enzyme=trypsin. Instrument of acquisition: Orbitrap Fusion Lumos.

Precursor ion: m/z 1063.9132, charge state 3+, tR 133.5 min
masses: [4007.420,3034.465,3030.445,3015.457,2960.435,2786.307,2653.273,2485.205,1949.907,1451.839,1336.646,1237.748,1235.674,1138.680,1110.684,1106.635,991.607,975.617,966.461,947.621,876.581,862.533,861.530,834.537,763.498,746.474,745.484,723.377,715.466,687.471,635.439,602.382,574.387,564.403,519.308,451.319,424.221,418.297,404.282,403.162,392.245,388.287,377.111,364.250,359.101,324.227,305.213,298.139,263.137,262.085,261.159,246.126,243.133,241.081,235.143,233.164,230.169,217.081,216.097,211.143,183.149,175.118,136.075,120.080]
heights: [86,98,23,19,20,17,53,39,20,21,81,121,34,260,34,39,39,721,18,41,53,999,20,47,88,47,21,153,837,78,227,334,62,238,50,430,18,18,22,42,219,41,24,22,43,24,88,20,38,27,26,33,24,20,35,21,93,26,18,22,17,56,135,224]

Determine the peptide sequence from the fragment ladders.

For precursor m/z 1063.9132 and charge 3+: neutral mass 3188.718 Da.

y-ion ladder, read starting at the C-terminus, from H2O plus a proton (19.018):
y1 451.319: +432.301 = K(+304.21)
y2 564.403: +113.084 = L/I
y3 635.439: +71.036 = A
y4 763.498: +128.059 = Q
y5 876.581: +113.083 = L/I
y6 991.607: +115.026 = D
y7 1106.635: +115.028 = D
y8 1235.674: +129.039 = E
Last y ion to whole peptide (MH+): 1954.05 = a gap (residues unknown)

b ions read from the N-terminal end; the starting point is a proton (1.007):
b1 392.245: +391.238 = S with the terminal +304.21
b3 602.382: +210.137 = a gap, perhaps L/I + P
b4 715.466: +113.084 = L/I
b5 862.533: +147.067 = F
b6 975.617: +113.084 = L/I
b7 1138.680: +163.063 = Y
b8 1237.748: +99.068 = V
b10 1451.839: +214.091 = a gap, perhaps D + V

The complement of y 1235.674 lies 503.22 from b 1451.839: a gap (residues unknown)

Partial sequence: [+304.2071]-S<210.137>LFLYV<214.091><503.22>EDDLQALK[+304.2071]. Any L could be I.

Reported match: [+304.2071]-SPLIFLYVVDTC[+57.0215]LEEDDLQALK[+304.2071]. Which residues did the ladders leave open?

The gap of 210.137 is PL, calculated 210.137.
The gap of 214.091 is VD, calculated 214.095.
The gap of 503.22 is TC[+57.0215]LE, calculated 503.205.
The whole peptide comes to 3188.718 Da, against 3188.718 measured.

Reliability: 99%
Identified fragments:
862.533	b5
715.466	b4
975.617	b6
451.319	y1
602.382	b3
1138.680	b7
564.403	y2
635.439	y3
120.080	imm F
392.245	b1
136.075	imm Y
1237.748	b8
305.213	intact tag
763.498	y4
687.471	a4
574.387	a3
876.581	y5
746.474	y4-NH3
834.537	a5
359.101	int DTC[+57.0215]-H2O
403.162	int C[+57.0215]LE
947.621	a6
991.607	y6
1106.635	y7
263.137	int YV
235.143	int YV-CO
1110.684	a7
1235.674	y8
262.085	int TC[+57.0215]
261.159	int IF
217.081	int DT
324.227	int PLI
377.111	int DTC[+57.0215]
243.133	int LE
211.143	int PL
364.250	a1
233.164	int IF-CO
1451.839	b10
745.484	y4-H2O
424.221	int FLY
183.149	int PL-CO